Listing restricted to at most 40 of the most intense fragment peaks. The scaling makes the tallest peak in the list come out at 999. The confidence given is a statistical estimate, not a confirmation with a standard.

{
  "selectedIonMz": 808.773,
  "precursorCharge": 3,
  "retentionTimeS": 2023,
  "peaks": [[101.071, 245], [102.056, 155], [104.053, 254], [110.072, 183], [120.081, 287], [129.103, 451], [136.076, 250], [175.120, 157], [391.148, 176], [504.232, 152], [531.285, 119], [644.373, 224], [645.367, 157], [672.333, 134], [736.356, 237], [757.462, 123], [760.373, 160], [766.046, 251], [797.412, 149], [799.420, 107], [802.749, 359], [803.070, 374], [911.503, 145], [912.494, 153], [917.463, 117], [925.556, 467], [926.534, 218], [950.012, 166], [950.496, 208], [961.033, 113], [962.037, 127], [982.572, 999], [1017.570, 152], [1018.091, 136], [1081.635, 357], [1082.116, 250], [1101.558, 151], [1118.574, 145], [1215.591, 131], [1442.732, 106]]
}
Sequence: MMQLVNRDLNQVGPAILEINR (0.99)
Mods: none
Elemental formula: C103H178N32O31S2
Share of listed intensity explained: 53%
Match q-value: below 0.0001
Source protein: Chaperone protein HtpG (htpG, A0A8S0XBU3)
Protein positions: 539-559
Protein's organism: Acididesulfobacillus acetoxydans
Order taken from the database: M1-Q3, N6-L9, P14-A15, E18-N20
Annotation:
175.120 y1
531.285 y4
644.373 y5
757.462 y6
925.556 y8
982.572 y9
1081.635 y10
911.503 y16(2+)
961.033 y17(2+)
1017.570 y18(2+)
391.148 b3
504.232 b4
1101.558 b9
1215.591 b10
672.333 b11(2+)
1442.732 b12
802.749 precursor-H2O(3+)
101.071 imm(Q)
102.056 imm(E)
104.053 imm(M)

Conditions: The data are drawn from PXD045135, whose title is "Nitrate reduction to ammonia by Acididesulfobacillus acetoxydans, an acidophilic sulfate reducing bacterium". The origin of the sample is Acididesulfobacillus acetoxydans. The sample: strain: DSM 29876; material: cells; medium: anoxic basal medium with glycerol and yeast extract; time: mid-exponential phase; treatment: nitrate as electron acceptor (20 mM nitrate). Peptides were generated by digestion with trypsin. Peptides were fragmented with HCD and the spectra were recorded on Orbitrap Exploris 480.